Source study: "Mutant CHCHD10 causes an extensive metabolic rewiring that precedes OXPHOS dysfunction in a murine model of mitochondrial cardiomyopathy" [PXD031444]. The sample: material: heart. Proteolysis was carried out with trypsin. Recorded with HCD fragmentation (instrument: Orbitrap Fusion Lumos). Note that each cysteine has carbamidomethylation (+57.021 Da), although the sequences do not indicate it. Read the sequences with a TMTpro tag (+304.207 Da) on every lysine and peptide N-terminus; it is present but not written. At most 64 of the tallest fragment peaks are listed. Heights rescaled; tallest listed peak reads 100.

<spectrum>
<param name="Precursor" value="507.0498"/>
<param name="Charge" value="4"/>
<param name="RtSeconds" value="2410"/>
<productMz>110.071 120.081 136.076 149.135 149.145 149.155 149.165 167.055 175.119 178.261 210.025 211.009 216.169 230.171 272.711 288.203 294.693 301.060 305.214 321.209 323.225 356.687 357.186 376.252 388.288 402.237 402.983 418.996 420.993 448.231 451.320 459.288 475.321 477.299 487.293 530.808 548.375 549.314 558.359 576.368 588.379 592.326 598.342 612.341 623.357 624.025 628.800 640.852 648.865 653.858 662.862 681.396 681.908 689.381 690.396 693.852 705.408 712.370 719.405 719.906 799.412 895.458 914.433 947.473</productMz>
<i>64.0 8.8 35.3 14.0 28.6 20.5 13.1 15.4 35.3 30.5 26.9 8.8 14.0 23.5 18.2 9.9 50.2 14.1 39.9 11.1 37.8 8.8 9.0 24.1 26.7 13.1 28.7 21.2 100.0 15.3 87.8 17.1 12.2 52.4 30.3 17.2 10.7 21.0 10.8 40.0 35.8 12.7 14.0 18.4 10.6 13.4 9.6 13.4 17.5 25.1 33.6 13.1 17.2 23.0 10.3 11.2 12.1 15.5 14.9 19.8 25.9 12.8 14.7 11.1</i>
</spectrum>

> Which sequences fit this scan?
VALRNDSYTLHK
Confidence: almost certain, 98%

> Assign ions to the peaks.
Imm-H 110.071, Imm-Y 136.076, y2^2 294.693, cleaved tag 305.214, y1 451.320, b2 475.321, b6^2 487.293, b7^2 530.808, y2 588.379, b8^2 612.341, b9-H2O^2 653.858, b9^2 662.862, b10^2 719.405, b10^2 13C 719.906

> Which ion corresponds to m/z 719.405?
The ion b10^2 accounts for m/z 719.405: the first 10 residues (VALRNDSYTL), charge 2+.

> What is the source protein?
26S proteasome regulatory subunit 8 (Psmc5, P62196), residues 114 to 125.

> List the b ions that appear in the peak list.
b2, b6, b7, b8, b9 and b10.